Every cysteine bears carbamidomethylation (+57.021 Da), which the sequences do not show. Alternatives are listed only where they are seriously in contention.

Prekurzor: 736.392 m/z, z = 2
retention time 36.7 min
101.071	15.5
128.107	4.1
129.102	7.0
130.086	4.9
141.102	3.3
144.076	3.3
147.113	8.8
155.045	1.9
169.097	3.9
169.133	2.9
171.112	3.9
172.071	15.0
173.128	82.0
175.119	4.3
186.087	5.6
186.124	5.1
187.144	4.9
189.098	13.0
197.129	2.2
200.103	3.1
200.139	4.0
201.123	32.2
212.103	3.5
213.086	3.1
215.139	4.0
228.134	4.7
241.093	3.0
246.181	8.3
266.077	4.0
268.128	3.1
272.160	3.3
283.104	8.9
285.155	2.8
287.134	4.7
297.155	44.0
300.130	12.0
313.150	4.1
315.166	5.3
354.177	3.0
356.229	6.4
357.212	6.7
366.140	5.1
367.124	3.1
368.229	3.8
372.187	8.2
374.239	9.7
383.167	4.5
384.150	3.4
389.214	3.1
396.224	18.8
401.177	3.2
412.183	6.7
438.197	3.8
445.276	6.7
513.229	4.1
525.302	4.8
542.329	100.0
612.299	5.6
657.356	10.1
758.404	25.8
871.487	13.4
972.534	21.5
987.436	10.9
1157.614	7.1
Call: SLNGQTITDPAQVK
Match confidence: high
Elemental formula: C62H106N18O23
Monoisotopic mass: 1470.7678 Da
Share of listed intensity explained: 83%
Protein match: Photosystem II CP47 reaction center protein (psbB, P31094)
Residues: 405-418
Observed mass: 1470.769 Da
Cleavage: one end was not made by the enzyme
Residues whose order the peaks leave open: S1-L2
Ions assigned:
101.071	15.5 = imm. Q
128.107	4.1 = ?
129.102	7.0 = y1-18
130.086	4.9 = y1-17
141.102	3.3 = int PA-28
144.076	3.3 = int NG-28
147.113	8.8 = y1
155.045	1.9 = ?
169.097	3.9 = int PA
169.133	2.9 = ?
171.112	3.9 = ?
172.071	15.0 = int NG
173.128	82.0 = a2
175.119	4.3 = ?
186.087	5.6 = int GQ
186.124	5.1 = ?
187.144	4.9 = int TI-28
189.098	13.0 = ?
197.129	2.2 = int TI-18
200.103	3.1 = int AQ
200.139	4.0 = int LN-28
201.123	32.2 = b2
212.103	3.5 = ?
213.086	3.1 = int DP
215.139	4.0 = int TI
228.134	4.7 = int LN
241.093	3.0 = ?
246.181	8.3 = y2
266.077	4.0 = ?
268.128	3.1 = ?
272.160	3.3 = ?
283.104	8.9 = ?
285.155	2.8 = int LNG
287.134	4.7 = int GQT
297.155	44.0 = b3-18
300.130	12.0 = int NGQ
313.150	4.1 = ?
315.166	5.3 = b3
354.177	3.0 = b4-18
356.229	6.4 = y3-18
357.212	6.7 = y3-17
366.140	5.1 = ?
367.124	3.1 = ?
368.229	3.8 = ?
372.187	8.2 = b4
374.239	9.7 = y3
383.167	4.5 = ?
384.150	3.4 = ?
389.214	3.1 = ?
396.224	18.8 = int PAQV
401.177	3.2 = int NGQT
412.183	6.7 = int DPAQ
438.197	3.8 = ?
445.276	6.7 = y4
513.229	4.1 = ?
525.302	4.8 = y5-17
542.329	100.0 = y5
612.299	5.6 = ?
657.356	10.1 = y6
758.404	25.8 = y7
871.487	13.4 = y8
972.534	21.5 = y9
987.436	10.9 = ?
1157.614	7.1 = y11

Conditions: The sample was taken from Synechococcus elongatus PCC 7942 = FACHB-805. Recorded for this sample: strain: PCC 7942; material: isolated thylakoid membranes; genotype: wild type; medium: BG11; treatment: growth light (40 µmol photons m-2 s-1); time: 14 days. Proteins were subjected to digestion with trypsin. For these measurements the instrument was Q Exactive.